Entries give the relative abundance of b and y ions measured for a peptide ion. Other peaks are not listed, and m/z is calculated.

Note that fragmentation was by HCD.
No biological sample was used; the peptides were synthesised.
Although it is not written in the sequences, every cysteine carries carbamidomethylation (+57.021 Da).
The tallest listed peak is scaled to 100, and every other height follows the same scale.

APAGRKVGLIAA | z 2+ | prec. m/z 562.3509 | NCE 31
(161.09; 27) y2
(169.10; 22) b2
(425.77; 41) b9++
(482.31; 100) b10++
(517.83; 52) b11++
(526.83; 56) y11++
(680.42; 27) b7
(850.53; 43) b9

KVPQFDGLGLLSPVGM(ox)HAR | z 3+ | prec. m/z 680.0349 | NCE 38
(175.12; 52) y1
(228.17; 9) b2
(246.16; 12) y2
(294.14; 6) y5++
(383.21; 17) y3
(392.20; 68) y7++
(435.72; 22) y8++
(453.28; 5) b4
(471.76; 8) b9++
(528.30; 7) b10++
(530.25; 10) y4
(587.27; 63) y5
(686.34; 37) y6
(772.40; 11) b7
(783.39; 100) y7
(793.41; 5) y15++
(870.43; 64) y8
(885.48; 6) b8
(942.50; 66) b9
(983.51; 30) y9
(1055.59; 46) b10
(1153.61; 5) y11
(1168.67; 4) b11

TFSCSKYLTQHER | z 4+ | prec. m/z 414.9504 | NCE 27
(175.12; 12) y1
(249.12; 4) b2
(304.16; 8) y2
(392.21; 6) y6++
(441.22; 32) y10+++
(441.22; 32) y3
(470.23; 100) y11+++
(519.25; 23) y12+++
(537.79; 5) y8++
(569.28; 19) y4
(581.30; 41) y9++
(661.32; 30) y10++
(670.33; 24) y5
(704.84; 29) y11++
(783.41; 6) y6
(946.47; 15) y7

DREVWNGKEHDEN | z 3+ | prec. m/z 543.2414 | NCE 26
(133.06; 61) y1
(262.10; 11) y2
(272.14; 4) b2
(343.67; 13) b5++
(377.13; 8) y3
(400.69; 8) b6++
(401.18; 13) b3
(414.68; 16) y7++
(429.20; 6) b7++
(471.70; 14) y8++
(500.25; 75) b4
(514.19; 5) y4
(557.77; 6) b9++
(564.74; 8) y9++
(626.30; 67) b10++
(643.23; 20) y5
(678.79; 4) y11++
(683.81; 96) b11++
(686.33; 34) b5
(748.33; 100) b12++
(771.33; 5) y6
(800.37; 16) b6
(828.35; 30) y7
(857.39; 7) b7
(942.39; 19) y8

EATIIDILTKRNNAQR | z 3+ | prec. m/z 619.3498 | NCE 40
(175.12; 24) y1
(201.09; 17) b2
(302.13; 11) b3
(303.18; 2) y2
(374.21; 3) y3
(379.70; 2) y6++
(415.22; 1) b4
(443.75; 5) y7++
(488.26; 3) y4
(494.28; 9) y8++
(550.82; 17) y9++
(602.30; 9) y5
(607.36; 85) y10++
(664.87; 77) y11++
(721.42; 100) y12++
(758.40; 1) y6
(777.96; 25) y13++
(828.48; 24) y14++
(864.00; 3) y15++
(886.50; 1) y7
(987.54; 1) y8
(1100.63; 1) y9

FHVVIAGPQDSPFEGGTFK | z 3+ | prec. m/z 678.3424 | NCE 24
(147.11; 6) y1
(285.13; 17) b2
(294.18; 3) y2
(362.71; 3) b7++
(384.20; 20) b3
(393.20; 2) y7++
(395.23; 2) y3
(411.24; 5) b8++
(441.72; 71) y8++
(452.25; 3) y4
(475.27; 10) b9++
(483.27; 25) b4
(485.24; 17) y9++
(509.27; 15) y5
(532.78; 24) b10++
(576.30; 36) b11++
(596.36; 34) b5
(638.31; 15) y6
(655.31; 33) y12++
(667.39; 46) b6
(683.82; 11) y13++
(719.34; 6) y14++
(724.41; 66) b7
(762.88; 2) b14++
(775.88; 2) y15++
(785.38; 16) y7
(882.44; 100) y8
(949.53; 6) b9
(969.47; 22) y9
(1064.55; 6) b10
(1084.49; 31) y10
(1151.58; 14) b11
(1212.55; 6) y11

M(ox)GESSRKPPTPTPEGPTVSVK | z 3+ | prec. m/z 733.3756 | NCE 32
(147.11; 51) y1
(205.06; 65) b2
(246.18; 20) y2
(333.21; 26) y3
(334.11; 12) b3
(445.21; 14) b8++
(457.25; 66) y9++
(544.26; 50) b10++
(556.30; 13) y11++
(643.31; 29) b12++
(687.40; 37) y7
(703.88; 30) y14++
(756.36; 13) b14++
(784.87; 14) b15++
(792.37; 21) b7
(816.45; 8) y8
(883.92; 21) b17++
(913.50; 100) y9
(933.01; 11) y18++
(976.97; 13) b19++
(997.53; 9) y19++
(1014.55; 14) y10
(1026.51; 14) b20++
(1087.52; 14) b10
(1111.60; 49) y11

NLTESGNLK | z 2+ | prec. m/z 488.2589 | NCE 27
(147.11; 2) y1
(228.13; 24) b2
(260.20; 2) y2
(329.18; 4) b3
(374.24; 1) y3
(374.70; 2) y7++
(431.26; 4) y4
(518.29; 14) y5
(602.28; 2) b6
(647.34; 23) y6
(748.38; 100) y7
(861.47; 2) y8

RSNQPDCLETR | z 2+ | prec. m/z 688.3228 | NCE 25
(175.12; 34) y1
(276.17; 46) y2
(486.24; 21) b4
(678.32; 100) y5
(698.32; 98) b6
(971.44; 11) b8
(1100.48; 50) b9
(1201.53; 22) b10
(1219.54; 19) y10

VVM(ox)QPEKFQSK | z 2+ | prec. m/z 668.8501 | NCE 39
(147.11; 10) y1
(199.14; 45) b2
(234.14; 28) y2
(346.18; 32) b3
(362.20; 14) y3
(432.23; 11) y7++
(474.24; 5) b4
(488.25; 3) b8++
(509.27; 34) y4
(569.78; 5) y9++
(637.37; 26) y5
(700.33; 3) b6
(766.41; 11) y6
(828.43; 5) b7
(863.46; 100) y7
(975.50; 10) b8
(991.52; 3) y8
(1138.56; 5) y9

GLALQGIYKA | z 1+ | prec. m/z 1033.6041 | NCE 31
(171.11; 32) b2
(242.15; 100) b3
(355.23; 39) b4
(381.21; 43) y3
(483.29; 21) b5
(540.31; 58) b6
(551.32; 61) y5
(653.40; 35) b7
(816.46; 26) b8

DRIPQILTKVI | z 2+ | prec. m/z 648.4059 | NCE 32
(132.10; 5) y1
(231.17; 15) y2
(272.14; 7) b2
(305.67; 7) b5++
(359.27; 13) y3
(362.21; 9) b6++
(385.22; 11) b3
(418.75; 10) b7++
(469.28; 19) b8++
(482.27; 1) b4
(533.32; 4) b9++
(573.40; 2) y5
(582.86; 100) b10++
(590.89; 4) y10++
(610.33; 16) b5
(686.48; 1) y6
(723.41; 26) b6
(836.50; 41) b7
(911.59; 1) y8
(937.55; 38) b8
(1024.68; 1) y9
(1065.64; 15) b9

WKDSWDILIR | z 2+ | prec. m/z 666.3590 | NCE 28
(175.12; 12) y1
(288.20; 5) y2
(315.18; 23) b2
(401.29; 9) y3
(430.21; 13) b3
(514.37; 19) y4
(517.24; 3) b4
(573.32; 46) y9++
(629.40; 18) y5
(703.32; 2) b5
(815.48; 12) y6
(818.35; 4) b6
(902.51; 26) y7
(931.43; 2) b7
(1017.54; 100) y8
(1044.51; 2) b8
(1145.63; 7) y9
(1157.60; 4) b9